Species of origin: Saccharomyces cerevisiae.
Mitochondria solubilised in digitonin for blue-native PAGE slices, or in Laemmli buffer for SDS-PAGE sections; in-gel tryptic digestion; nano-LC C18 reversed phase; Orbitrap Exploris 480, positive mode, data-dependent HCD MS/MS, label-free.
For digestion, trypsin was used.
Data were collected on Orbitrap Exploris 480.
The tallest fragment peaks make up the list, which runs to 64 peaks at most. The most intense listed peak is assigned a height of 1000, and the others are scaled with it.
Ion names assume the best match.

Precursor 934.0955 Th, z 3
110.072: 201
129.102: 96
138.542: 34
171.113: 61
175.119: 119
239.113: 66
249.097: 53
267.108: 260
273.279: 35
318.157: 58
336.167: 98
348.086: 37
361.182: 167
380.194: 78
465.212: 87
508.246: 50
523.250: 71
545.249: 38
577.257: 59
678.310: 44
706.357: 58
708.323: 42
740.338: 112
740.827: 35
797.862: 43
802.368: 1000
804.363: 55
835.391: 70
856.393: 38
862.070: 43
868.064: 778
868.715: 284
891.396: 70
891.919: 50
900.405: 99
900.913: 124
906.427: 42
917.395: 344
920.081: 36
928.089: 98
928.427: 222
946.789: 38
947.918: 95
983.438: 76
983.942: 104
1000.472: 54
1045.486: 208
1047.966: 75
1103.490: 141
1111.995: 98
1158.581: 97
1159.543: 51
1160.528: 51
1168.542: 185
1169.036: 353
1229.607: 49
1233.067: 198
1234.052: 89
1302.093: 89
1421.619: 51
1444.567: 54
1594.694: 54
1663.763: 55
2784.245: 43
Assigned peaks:
110.072,imm H
171.113,a2
175.119,y1
239.113,int(HE-CO)
249.097,int(HE-H2O)
267.108,int(HE)
318.157,b3-H2O
336.167,b3
361.182,y3
380.194,int(HEI)
465.212,b4
523.250,y9++
545.249,b10-H2O++
577.257,y5
706.357,b6
740.338,y13++
797.862,y14++
802.368,y7
835.391,b7
868.064,y23+++
906.427,b8
917.395,y8
928.089,prec-H2O+++
928.427,prec-NH3+++
947.918,y17++
983.438,y18++
983.942,y18++ iso1
1045.486,y9
1047.966,y19++
1103.490,b20-H2O++
1111.995,y20++
1158.581,y10
1159.543,y21-H2O++
1168.542,y21++
1169.036,y21++ iso1
1229.607,y11
1233.067,y22++
1594.694,y14
Top candidate: TPHEIQEANSVDM(diox)SALKDPQTDADR (confidence 0.90)
Modifications: dioxidation on M13; Chemical formula: C113H182N34O47S; Monoisotopic mass: 2799.2617 Da; Precursor error: +1.0 ppm; Explained intensity: 78%; Cleavages seen: 17 of 24; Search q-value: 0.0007; Protein: Cytochrome b-c1 complex subunit Rieske, mitochondrial (RIP1, P08067); Residues: 122-146; Species: Saccharomyces cerevisiae; Measured neutral mass: 2799.265 Da